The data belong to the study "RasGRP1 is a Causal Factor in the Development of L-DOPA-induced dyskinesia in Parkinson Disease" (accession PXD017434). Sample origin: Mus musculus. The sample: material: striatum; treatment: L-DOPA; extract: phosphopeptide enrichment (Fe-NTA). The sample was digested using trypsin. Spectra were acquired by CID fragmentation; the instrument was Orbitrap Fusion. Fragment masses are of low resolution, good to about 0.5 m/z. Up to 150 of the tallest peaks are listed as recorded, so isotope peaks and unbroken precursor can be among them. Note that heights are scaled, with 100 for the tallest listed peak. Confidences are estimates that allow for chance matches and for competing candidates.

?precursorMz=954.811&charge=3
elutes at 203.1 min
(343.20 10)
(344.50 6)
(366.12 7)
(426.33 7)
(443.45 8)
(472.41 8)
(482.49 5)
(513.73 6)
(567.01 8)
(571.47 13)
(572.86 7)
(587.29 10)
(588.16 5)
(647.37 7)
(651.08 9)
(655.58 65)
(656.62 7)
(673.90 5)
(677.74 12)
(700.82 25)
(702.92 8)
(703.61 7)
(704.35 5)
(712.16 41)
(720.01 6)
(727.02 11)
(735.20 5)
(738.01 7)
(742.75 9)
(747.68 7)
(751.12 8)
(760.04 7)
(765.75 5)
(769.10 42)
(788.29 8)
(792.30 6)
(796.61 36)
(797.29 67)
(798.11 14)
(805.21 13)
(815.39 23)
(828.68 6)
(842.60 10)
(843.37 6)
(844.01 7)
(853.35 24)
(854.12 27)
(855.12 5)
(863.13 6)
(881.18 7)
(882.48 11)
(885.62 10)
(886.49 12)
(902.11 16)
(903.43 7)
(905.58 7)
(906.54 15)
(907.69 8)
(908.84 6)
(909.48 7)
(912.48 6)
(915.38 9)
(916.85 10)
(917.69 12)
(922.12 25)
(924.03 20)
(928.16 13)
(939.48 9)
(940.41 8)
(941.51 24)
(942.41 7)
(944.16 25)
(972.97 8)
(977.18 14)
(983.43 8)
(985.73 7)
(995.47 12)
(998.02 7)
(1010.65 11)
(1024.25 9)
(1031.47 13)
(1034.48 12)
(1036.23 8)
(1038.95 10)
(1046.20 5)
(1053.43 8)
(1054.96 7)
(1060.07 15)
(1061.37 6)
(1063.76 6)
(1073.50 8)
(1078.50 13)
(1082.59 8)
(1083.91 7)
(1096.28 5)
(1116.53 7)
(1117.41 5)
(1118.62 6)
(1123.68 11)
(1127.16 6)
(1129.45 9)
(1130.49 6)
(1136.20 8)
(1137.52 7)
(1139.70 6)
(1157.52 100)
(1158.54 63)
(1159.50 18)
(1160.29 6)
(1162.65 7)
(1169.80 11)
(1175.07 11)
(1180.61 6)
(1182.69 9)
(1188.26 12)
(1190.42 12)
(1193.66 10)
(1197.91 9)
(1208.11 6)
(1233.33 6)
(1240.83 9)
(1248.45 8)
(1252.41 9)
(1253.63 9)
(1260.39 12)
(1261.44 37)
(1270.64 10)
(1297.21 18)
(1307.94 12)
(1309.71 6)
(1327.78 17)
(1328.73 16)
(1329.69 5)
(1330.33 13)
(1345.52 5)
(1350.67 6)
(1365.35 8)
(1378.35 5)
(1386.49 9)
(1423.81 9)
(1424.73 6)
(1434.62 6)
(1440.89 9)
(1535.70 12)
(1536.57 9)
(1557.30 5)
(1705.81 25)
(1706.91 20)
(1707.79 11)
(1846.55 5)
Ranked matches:
#1 (+229.16)-TLS(+79.97)PSEEAQGLLGLPSMAAEVEAPR, probability 85%
#2 (+229.16)-TLSPS(+79.97)EEAQGLLGLPSMAAEVEAPR, probability 10%
Mods: a TMT 6/10/11-plex tag on the N-terminus and phosphorylation on S3 | From protein: 3',5'-cyclic-AMP phosphodiesterase 4A (Pde4a, O89084) | Residues whose order the peaks leave open: T1-P4, A8-Q9, G10-L11, S16-M17, A18-E20, A23-R25
Matched peaks under the best match: 343.20 -> y3+, 426.33 -> b2-H2O+, 472.41 -> y4+, 571.47 -> y5+, 655.58 -> y13-H2O++ or b10++, 797.29 -> b13++, 842.60 -> y8+, 853.35 -> b14++ or b15-H3PO4++, 902.11 -> b15++, 905.58 -> y18++, 922.12 -> prec-H3PO4+++, 1034.48 -> y20++, 1053.43 -> b7+, 1078.50 -> y21++, 1157.52 -> y11+, 1158.54 -> y11+ M+1, 1252.41 -> b9+, 1270.64 -> y12+, 1327.78 -> y13+, 1328.73 -> y13+ M+1, 1440.89 -> y14+, 1535.70 -> b12+, 1536.57 -> b12+ M+1, 1705.81 -> b14+, 1706.91 -> b14+ M+1